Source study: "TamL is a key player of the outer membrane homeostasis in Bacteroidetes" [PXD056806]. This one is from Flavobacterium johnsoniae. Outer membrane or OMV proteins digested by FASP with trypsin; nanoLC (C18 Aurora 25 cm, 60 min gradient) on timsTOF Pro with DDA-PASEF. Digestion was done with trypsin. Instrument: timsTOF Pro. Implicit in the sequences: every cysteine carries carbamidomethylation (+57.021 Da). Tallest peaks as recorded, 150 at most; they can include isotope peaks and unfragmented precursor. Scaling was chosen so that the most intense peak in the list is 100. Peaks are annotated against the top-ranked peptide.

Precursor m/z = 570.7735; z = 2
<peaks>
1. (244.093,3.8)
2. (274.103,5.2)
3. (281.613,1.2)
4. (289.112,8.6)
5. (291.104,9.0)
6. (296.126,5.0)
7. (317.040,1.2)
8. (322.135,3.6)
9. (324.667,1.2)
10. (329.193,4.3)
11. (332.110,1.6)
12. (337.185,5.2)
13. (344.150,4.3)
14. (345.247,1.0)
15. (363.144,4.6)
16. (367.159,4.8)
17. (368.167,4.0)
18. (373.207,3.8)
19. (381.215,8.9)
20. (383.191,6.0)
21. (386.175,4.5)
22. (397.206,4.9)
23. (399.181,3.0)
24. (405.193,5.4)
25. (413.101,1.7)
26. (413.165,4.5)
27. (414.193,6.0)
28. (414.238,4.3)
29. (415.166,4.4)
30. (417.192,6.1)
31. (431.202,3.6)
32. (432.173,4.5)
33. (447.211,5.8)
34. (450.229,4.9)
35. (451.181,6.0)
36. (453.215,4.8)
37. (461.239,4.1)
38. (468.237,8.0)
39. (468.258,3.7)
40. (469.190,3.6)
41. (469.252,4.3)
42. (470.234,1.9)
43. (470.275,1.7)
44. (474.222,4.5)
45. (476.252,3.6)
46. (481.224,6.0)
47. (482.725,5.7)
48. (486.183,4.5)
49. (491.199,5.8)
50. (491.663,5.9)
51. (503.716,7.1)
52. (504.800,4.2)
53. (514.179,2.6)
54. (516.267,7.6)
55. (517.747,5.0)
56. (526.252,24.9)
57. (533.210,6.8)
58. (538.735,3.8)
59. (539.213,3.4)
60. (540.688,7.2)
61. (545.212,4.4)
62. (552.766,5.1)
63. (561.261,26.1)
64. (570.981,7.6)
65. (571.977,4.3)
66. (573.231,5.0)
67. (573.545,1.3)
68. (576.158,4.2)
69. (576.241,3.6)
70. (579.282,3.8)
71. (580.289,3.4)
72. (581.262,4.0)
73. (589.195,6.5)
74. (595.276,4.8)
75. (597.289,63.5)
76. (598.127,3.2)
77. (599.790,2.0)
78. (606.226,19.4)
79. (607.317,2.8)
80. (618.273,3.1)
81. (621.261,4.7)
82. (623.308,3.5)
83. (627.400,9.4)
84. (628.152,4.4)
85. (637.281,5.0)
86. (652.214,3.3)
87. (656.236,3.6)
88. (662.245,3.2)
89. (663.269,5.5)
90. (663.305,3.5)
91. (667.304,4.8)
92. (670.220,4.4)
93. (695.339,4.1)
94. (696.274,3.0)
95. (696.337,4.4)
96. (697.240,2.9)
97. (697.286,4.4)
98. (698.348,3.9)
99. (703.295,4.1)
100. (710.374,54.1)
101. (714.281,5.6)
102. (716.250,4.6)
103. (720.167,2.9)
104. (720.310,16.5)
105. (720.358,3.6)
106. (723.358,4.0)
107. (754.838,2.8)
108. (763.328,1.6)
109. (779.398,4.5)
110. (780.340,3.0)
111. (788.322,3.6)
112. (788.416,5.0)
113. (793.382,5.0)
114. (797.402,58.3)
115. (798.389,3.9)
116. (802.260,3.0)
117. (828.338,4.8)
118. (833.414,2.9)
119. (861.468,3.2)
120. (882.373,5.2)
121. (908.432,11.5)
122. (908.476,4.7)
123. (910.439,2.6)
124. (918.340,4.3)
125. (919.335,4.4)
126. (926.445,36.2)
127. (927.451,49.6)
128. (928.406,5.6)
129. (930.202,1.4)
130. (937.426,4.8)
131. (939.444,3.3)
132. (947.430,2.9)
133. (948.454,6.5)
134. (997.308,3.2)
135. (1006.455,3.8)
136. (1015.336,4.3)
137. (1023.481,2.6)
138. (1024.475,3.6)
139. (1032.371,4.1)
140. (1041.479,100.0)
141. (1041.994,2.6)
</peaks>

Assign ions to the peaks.
1041.479 y9, 597.289 y5, 797.402 y7, 710.374 y6, 926.445 y8, 526.252 b5-H2O, 908.432 y8-H2O, 381.215 y3, 468.237 y4, 451.181 internal ESAY, 450.229 y4-H2O, 413.165 b4-H2O, 779.398 y7-H2O, 344.150 b3, 579.282 y5-H2O, 1023.481 y9-H2O, 332.110 internal DES

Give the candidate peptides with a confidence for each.
VDESIESAYK
Confidence: high, 99%

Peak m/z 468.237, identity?
m/z 468.237 is identified as y4, representing the last 4 residues (SAYK), charge 1+.

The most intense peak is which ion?
The peak at m/z 1041.479 is y9: the last 9 residues (DESIESAYK), charge 1+.